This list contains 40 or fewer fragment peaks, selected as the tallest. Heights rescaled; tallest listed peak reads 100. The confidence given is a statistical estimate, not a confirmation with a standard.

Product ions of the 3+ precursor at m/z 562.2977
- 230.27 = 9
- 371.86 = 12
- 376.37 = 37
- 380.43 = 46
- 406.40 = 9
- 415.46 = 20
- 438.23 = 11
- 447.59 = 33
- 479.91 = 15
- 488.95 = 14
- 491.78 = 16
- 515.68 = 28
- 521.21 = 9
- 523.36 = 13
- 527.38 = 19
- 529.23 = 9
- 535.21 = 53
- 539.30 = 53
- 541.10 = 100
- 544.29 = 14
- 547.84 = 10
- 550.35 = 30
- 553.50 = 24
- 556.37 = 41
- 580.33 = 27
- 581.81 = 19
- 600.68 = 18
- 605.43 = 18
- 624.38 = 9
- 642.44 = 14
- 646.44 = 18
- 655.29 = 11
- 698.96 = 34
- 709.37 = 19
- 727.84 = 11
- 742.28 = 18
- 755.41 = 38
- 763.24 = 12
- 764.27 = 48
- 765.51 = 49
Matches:
1) [+229.1629]-LFDHSM[+15.9949]EGFK[+229.1629] (99%)
Calculated monoisotopic mass: 1683.8696 Da
Intensity explained: 43%
Bonds covered: 7 of 9
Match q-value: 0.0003
From protein: Proprotein convertase subtilisin/kexin type 5 (PCSK5, Q92824)
Residues: 541-550
Measured neutral mass: 1683.871 Da
Order not fixed by the main ion series: L1-D3
Labelled peaks: 371.86 = b4++, 376.37 = y1, 406.40 = b5-H2O++, 415.46 = b5++, 479.91 = b6-H2O++, 488.95 = b6++, 523.36 = y2, 541.10 = y7++, 544.29 = b7-H2O++, 553.50 = b7++, 556.37 = p-H2O+++, 580.33 = y3, 581.81 = b8++, 605.43 = b3, 646.44 = b9-H2O++, 655.29 = b9++, 709.37 = y4, 742.28 = b4

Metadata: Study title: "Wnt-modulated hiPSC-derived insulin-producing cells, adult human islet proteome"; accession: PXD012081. Sample source (organism): Homo sapiens. Sample details: run type: fraction series; material: hiPSC-derived pancreatic endocrine cells and adult pancreatic islets (mixed in TMT pool); extract: basic pH reversed-phase peptide fraction. Protein digestion was performed with trypsin. The mass spectrometer used was Orbitrap Fusion, with CID as the fragmentation method. Low-resolution MS/MS; allow 0.5 m/z on fragment masses.